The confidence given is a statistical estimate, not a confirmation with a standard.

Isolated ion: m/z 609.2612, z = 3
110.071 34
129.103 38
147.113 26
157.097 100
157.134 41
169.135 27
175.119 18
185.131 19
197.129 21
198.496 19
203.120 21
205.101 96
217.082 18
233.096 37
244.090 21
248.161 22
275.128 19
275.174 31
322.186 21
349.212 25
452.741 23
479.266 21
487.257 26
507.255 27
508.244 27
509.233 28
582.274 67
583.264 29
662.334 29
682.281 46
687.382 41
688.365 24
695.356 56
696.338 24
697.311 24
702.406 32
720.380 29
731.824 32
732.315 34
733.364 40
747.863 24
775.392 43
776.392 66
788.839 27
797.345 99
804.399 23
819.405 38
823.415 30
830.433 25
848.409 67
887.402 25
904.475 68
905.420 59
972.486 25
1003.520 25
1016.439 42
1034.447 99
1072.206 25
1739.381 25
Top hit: TMMVNC[Cysteinyl]HAHFWTTK (80%)
Precursor neutral mass: 1824.762 Da
Ions assigned: {"797.345": "y12++", "205.101": "a2", "682.281": "y10++", "819.405": "y6", "129.103": "y1-H2O", "233.096": "b2", "110.071": "imm H", "731.824": "y11++", "788.839": "y12-NH3++", "147.113": "y1", "349.212": "y3", "248.161": "y2"}

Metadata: This one is from Homo sapiens. CRTC2 pull-down with Dynabeads from irradiated cells; reduction, alkylation, overnight trypsin digestion; EASY-nLC 1200 C18 nano-LC, 130 min gradient; Orbitrap Eclipse, data-dependent acquisition, MS1 60,000 and MS2 15,000 resolution. Sample details: strain: HCCLM3; material: cells; treatment: ionizing irradiation; extract: CRTC2 pull-down, tryptic digest. The peptides come from proteins digested with trypsin. The peptide ions were fragmented by HCD; the mass spectrometer was Orbitrap Eclipse.